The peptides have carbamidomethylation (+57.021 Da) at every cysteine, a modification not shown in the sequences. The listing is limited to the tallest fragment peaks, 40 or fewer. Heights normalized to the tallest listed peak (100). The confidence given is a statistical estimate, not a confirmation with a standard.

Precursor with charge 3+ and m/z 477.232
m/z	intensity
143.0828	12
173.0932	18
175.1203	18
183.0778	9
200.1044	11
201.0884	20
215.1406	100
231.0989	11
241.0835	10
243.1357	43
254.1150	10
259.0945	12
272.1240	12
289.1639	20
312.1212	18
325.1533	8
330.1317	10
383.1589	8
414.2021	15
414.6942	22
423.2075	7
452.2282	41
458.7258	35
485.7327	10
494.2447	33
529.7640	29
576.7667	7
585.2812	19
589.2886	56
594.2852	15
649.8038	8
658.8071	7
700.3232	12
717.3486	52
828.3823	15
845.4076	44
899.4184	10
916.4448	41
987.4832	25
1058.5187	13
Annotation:
ion	m/z
y1 +R	175.1203
y2 +N	289.1639
y3 +Y	452.2282
y4 +H	589.2886
y5 +Q	717.3486
y6 +Q	845.4076
y6 2+	423.2075
y7 +A	916.4448
y7 2+	458.7258
y8 +A	987.4832
y8 2+	494.2447
y9 +A	1058.5187
y9 2+	529.7640
y10 2+ +E	594.2852
y11 2+ +E	658.8071
b2 +LE	243.1357
y5-NH3	700.3232
y6-NH3	828.3823
y6-NH3 2+	414.6942
y7-NH3	899.4184
y8-NH3 2+	485.7327
y11-H2O 2+	649.8038
a2	215.1406
int AA	143.0828
int EA-CO	173.0932
int EA-H2O	183.0778
int AQ	200.1044
int EA	201.0884
int EE-CO	231.0989
int EE-H2O	241.0835
int EAA-H2O	254.1150
int EE	259.0945
int EAA	272.1240
int EEA-H2O	312.1212
int EEA	330.1317
What it could be:
  LEEAAAQQHYNR (firm)
PTMs: none
Monoisotopic mass: 1428.6746 Da
Explained intensity: 93%
Bond coverage: 11 of 11
Protein match: Spectrin alpha chain isoform X1 (LOC113494614, A0A7E5VKL6)
Position in protein: 678-689
Protein's organism: Trichoplusia ni
Neutral mass: 1428.674 Da
Order not shown by the fragments: none

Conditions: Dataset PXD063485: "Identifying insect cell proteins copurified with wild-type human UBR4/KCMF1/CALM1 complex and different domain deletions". Sample source (organism): Trichoplusia ni. The sample: strain: High Five cells; material: purified recombinant human UBR4/KCMF1/CALM1 complex with copurified insect proteins; extract: HisTrap affinity and size-exclusion purification. The protein sample was treated with trypsin for digestion. Mass spectrometer: Orbitrap Exploris 480. Fragmentation method: HCD.